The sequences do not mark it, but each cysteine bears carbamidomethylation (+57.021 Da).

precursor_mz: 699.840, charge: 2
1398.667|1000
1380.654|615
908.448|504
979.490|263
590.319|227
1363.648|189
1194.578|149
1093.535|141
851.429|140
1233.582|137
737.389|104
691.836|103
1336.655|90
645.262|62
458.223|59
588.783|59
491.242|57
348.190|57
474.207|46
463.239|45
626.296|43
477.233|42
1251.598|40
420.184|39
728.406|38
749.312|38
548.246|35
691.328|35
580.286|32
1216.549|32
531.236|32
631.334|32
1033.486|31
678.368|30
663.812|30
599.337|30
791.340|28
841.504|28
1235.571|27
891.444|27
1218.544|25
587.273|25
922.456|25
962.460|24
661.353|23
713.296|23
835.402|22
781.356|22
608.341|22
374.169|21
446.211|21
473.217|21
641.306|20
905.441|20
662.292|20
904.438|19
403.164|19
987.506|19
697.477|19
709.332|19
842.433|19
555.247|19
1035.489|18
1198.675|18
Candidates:
#1 FGTNAGNFLEGGSK (prob. 0.99)
PTMs: none
Bonds covered: 10 of 13
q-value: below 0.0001
Observed mass: 1397.665 Da
Identified fragments: [(348.190, "y4"), (403.164, "b4-NH3"), (420.184, "b4"), (446.211, "y9-NH3(2+)"), (473.217, "b5-H2O"), (474.207, "b5-NH3"), (477.233, "y5"), (548.246, "b6"), (588.783, "y12-H2O(2+)"), (590.319, "y6"), (626.296, "y13(2+)"), (645.262, "b7-NH3"), (662.292, "b7"), (691.328, "precursor-NH3(2+)"), (737.389, "y7"), (791.340, "b8-H2O"), (851.429, "y8"), (904.438, "b9-H2O"), (905.441, "b9-H2O isotope"), (908.448, "y9"), (922.456, "b9"), (962.460, "y10-NH3"), (979.490, "y10"), (1033.486, "b10-H2O"), (1093.535, "y11"), (1194.578, "y12"), (1233.582, "y13-H2O"), (1251.598, "y13"), (1398.667, "precursor")]

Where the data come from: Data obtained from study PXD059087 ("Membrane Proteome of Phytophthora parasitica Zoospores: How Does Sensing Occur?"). Sample organism: Phytophthora nicotianae. The study asks which membrane proteins of Phytophthora parasitica zoospores could mediate environmental sensing, and whether they are polarized between flagella and cell body. Flagella and cell bodies were separated by vortexing, enriched for membrane proteins, gel-fractionated into bands and analysed by label-free LC-MS/MS in four biological replicates per fraction. The sample: material: zoospore flagella membrane fraction; time: zoospore stage; medium: V8 liquid medium, then 2% water agar for 7 days, zoospores released in water; extract: membrane-enriched (Mem-PER), SDS-PAGE gel band in-gel tryptic digest. Proteins were proteolysed with trypsin. MS used: timsTOF Pro.